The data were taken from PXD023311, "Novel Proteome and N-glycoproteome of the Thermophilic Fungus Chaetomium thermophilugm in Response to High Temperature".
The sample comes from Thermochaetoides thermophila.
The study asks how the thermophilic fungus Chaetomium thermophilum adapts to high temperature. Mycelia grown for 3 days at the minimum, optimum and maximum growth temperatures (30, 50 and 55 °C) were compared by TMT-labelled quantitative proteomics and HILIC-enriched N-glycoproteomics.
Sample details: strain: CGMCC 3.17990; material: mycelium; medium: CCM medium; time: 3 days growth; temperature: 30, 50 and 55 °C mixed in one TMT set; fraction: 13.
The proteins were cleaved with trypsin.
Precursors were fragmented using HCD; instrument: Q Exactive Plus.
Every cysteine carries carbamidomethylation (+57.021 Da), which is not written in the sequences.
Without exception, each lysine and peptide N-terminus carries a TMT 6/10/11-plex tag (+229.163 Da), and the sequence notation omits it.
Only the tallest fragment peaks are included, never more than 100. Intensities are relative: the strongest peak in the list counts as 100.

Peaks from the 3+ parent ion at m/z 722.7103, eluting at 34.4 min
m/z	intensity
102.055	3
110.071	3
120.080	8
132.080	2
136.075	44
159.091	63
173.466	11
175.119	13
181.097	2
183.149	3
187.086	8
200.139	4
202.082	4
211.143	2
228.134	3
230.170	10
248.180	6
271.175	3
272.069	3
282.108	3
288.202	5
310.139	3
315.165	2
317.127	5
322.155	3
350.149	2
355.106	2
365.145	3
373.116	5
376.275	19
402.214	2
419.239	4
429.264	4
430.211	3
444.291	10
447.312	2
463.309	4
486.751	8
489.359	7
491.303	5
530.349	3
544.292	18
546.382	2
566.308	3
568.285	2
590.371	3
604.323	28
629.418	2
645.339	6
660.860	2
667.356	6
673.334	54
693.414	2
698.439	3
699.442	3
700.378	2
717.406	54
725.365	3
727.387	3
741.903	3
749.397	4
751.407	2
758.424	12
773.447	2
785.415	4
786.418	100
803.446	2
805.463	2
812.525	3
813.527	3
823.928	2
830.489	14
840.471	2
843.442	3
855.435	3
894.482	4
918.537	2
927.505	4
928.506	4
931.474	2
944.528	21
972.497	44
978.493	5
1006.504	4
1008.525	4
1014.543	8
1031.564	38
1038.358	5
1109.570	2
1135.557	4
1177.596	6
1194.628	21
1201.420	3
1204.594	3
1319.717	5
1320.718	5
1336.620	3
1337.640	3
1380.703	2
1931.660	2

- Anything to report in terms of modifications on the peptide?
  No modification to report.

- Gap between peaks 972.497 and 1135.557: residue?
  For a gap of 163.060, the match is tyrosine (Y), with residue mass 163.063.

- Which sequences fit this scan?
  AQDELWYSNILCGVIR
Estimated probability: 99%

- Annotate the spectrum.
  102.055 (immonium E), 136.075 (immonium Y), 159.091 (immonium W), 175.119 (y1), 200.139 (internal NI-CO), 202.082 (internal SN), 228.134 (internal NI), 230.170 (cleaved tag), 271.175 (y2-NH3), 288.202 (y2), 315.165 (internal SNI), 317.127 (internal CGV), 322.155 (internal WY-CO), 350.149 (internal WY), 365.145 (internal YSN), 429.264 (b2), 430.211 (internal LCGV), 444.291 (y4), 544.292 (b3), 604.323 (y5), 645.339 (a4), 673.334 (b4), 700.378 (y6-NH3), 717.406 (y6), 758.424 (a5), 786.418 (b5), 830.489 (y7), 927.505 (y8-NH3), 928.506 (y8-NH3 isotope), 944.528 (y8), 972.497 (b6), 1014.543 (y9-NH3), 1031.564 (y9), 1135.557 (b7), 1177.596 (y10-NH3), 1194.628 (y10), 1380.703 (y11)